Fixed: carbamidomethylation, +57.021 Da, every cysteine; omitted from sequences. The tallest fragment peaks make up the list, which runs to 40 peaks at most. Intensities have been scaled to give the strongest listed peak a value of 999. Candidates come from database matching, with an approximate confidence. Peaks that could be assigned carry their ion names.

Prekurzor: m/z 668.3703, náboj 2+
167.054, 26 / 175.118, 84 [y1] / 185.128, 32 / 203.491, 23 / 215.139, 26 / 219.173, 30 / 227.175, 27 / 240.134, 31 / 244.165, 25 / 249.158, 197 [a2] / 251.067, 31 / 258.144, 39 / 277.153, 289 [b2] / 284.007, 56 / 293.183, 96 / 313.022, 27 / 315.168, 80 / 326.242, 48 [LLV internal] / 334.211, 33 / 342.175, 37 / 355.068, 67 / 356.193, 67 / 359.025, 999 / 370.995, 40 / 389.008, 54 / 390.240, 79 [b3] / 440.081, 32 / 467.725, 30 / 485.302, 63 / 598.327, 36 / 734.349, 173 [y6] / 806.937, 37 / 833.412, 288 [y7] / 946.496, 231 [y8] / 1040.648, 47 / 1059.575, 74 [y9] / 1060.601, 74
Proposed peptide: YLLLVLMDAER
Match probability: 99%
Mods: none | Molecular formula: C61H102N14O17S | Calculated mass: 1334.7268 Da | Precursor mass error: -0.6 ppm | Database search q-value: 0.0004 | Protein match: Signal recognition particle subunit SRP68 (SRP68, Q9UHB9) | Residues: 123-133 | Neutral mass: 1334.726 Da | Order not shown by the fragments: Y1-L2, L6-E10

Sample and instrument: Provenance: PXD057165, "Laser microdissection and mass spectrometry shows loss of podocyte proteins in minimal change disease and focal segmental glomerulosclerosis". The sample was prepared from Homo sapiens. Conditions of this sample: material: kidney glomeruli (laser-microdissected, FFPE biopsy); clinical group: control (time zero kidney transplant). Proteolysis was carried out with trypsin. Instrument | Q Exactive.